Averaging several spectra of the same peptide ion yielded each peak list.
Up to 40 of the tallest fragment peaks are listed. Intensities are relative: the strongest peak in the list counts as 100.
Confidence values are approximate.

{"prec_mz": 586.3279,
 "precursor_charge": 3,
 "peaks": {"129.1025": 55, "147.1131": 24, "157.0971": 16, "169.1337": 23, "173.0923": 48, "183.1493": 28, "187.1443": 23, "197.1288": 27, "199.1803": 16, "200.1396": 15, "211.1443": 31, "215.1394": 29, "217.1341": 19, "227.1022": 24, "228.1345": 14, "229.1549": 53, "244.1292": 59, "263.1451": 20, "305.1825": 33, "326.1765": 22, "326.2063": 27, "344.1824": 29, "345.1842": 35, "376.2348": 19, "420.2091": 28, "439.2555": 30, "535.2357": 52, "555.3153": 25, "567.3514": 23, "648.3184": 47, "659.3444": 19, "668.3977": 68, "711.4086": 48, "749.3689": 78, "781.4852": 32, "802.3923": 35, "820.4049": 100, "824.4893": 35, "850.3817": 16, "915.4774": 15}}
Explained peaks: 147.1131 -> y1, 305.1825 -> y3, 420.2091 -> y4, 535.2357 -> y5, 648.3184 -> y6, 749.3689 -> y7, 820.4049 -> y8, 157.0971 -> b1, 711.4086 -> b6, 824.4893 -> b7, 200.1396 -> y2-H2O, 802.3923 -> y8-H2O, 915.4774 -> y9-H2O, 129.1025 -> a1, 169.1337 -> internal-PV-CO, 173.0923 -> internal-AT, 187.1443 -> internal-TL-CO, 197.1288 -> internal-PV, 215.1394 -> internal-TL, 326.1765 -> internal-PVE, 439.2555 -> internal-PVEL
Match: [Carbamyl]-LTKPVELIATLDDSAK
Reliability: 60%
Also possible: LTK[Carbamyl]PVELIATLDDSAK, 40%
Source protein: Alkyl hydroperoxide reductase subunit F (ahpF, P35340)

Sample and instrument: Sample organism: Escherichia coli. Fragment ions were generated by HCD.